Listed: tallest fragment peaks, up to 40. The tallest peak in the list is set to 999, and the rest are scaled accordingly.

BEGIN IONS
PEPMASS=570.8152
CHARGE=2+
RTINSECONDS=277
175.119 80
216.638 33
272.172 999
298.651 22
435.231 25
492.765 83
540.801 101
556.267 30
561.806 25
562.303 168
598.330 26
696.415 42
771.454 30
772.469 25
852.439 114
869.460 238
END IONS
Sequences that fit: {"VRNVERDPR": 0.90}
Error: -0.1 ppm
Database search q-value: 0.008
Neutral mass: 1139.616 Da
Residues whose order the peaks leave open: V1-E5, R6-D7
Assigned peaks:
  175.119 y1 +R
  272.172 y2 +P
  598.330 b5
  869.460 b7 +RD
  435.231 b7 2+
  852.439 b7-NH3
  561.806 p-H2O 2+
  562.303 p-NH3 2+

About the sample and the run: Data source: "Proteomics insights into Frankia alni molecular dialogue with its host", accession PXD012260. The sample under study is from Frankia alni ACN14a. Conditions of this sample: strain: ACN14a. Proteins were subjected to digestion with trypsin. Instrument | Q Exactive.